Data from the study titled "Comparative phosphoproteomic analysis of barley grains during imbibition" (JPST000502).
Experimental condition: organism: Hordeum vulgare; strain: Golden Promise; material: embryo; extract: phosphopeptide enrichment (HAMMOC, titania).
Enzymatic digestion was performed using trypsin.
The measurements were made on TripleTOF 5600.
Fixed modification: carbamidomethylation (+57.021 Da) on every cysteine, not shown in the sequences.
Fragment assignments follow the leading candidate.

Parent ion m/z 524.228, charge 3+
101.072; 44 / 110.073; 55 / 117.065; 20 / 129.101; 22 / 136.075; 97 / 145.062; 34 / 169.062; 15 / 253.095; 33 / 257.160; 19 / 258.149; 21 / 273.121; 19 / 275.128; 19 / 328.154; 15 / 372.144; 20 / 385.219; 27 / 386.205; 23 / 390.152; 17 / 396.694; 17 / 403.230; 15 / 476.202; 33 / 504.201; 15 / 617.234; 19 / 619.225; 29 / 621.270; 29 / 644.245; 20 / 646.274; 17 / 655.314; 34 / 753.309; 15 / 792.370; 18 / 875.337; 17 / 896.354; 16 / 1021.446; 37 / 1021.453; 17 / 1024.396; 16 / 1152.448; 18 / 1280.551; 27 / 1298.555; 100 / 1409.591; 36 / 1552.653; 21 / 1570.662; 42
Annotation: 1298.56 y12, 136.08 imm(Y), 110.07 imm(H), 101.07 imm(Q), 1570.66 prec, 1021.45 y9, 1409.59 y13-17, 145.06 b2, 655.31 y5, 253.10 DH internal, 621.27 y11^2+, 1280.55 y12-18, 385.22 y3-18, 386.21 y3-17, 258.15 y2-17, 117.07 a2, 275.13 HH internal, 273.12 b3, 257.16 y2-18, 792.37 y6, 390.15 DHH internal, 396.69 y6^2+, 403.23 y3
Ranked matches:
1) SGQGGYGGDHHDQQK (very high)
Formula: C63H91N23O25; Calculated monoisotopic mass: 1569.6556 Da; Share of listed intensity explained: 71%; Backbone bonds with an ion: 7 of 14; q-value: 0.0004